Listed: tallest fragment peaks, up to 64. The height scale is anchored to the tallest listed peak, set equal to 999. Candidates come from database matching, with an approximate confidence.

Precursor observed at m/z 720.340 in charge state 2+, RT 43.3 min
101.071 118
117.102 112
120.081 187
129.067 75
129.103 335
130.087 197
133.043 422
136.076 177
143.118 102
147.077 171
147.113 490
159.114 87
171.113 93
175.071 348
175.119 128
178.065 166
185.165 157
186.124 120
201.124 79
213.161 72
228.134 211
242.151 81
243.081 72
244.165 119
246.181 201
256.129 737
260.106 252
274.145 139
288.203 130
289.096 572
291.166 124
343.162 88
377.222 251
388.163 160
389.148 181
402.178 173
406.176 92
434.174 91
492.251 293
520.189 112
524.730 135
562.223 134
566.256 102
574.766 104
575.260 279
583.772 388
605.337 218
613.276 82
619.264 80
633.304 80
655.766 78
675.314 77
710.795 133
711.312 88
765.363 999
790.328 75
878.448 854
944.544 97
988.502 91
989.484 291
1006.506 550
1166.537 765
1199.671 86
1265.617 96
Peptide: SSVC[Carbamidomethyl]QIC[Carbamidomethyl]LDMVK
Est. probability: 0.99
PTMs: carbamidomethylation on C4 and carbamidomethylation on C7
Formula: C58H102N16O20S3
Calculated monoisotopic mass: 1438.6618 Da
Intensity explained: 74%
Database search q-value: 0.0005
From protein: Pulmonary surfactant-associated protein B (PSYICH_LOCUS5570, A0A9P0CT77)
Location: 77-88
Neutral mass: 1438.665 Da
Order not shown by the fragments: none
Peaks accounted for:
101.071 imm. Q
129.103 y1-H2O
130.087 y1-NH3
133.043 imm. C(cam)
147.077 a2
147.113 y1
175.071 b2
242.151 internal QI
246.181 y2
256.129 b3-H2O
260.106 internal VC[Carbamidomethyl]
289.096 internal C[Carbamidomethyl]Q
377.222 y3
388.163 internal VC[Carbamidomethyl]Q
389.148 internal C[Carbamidomethyl]LD
402.178 internal C[Carbamidomethyl]QI
406.176 a4
434.174 b4
492.251 y4
520.189 internal C[Carbamidomethyl]LDM
574.766 y9-H2O++
575.260 y9-NH3++
583.772 y9++
605.337 y5
633.304 y10++
675.314 b6
765.363 y6
878.448 y7
988.502 y8-H2O
989.484 y8-NH3
1006.506 y8
1166.537 y9
1265.617 y10

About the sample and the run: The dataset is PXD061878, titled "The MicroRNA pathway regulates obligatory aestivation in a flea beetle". Material from Psylliodes chrysocephalus was analysed. Protease for the digest: trypsin. Instrument used: Q Exactive. Fragmentation used: HCD.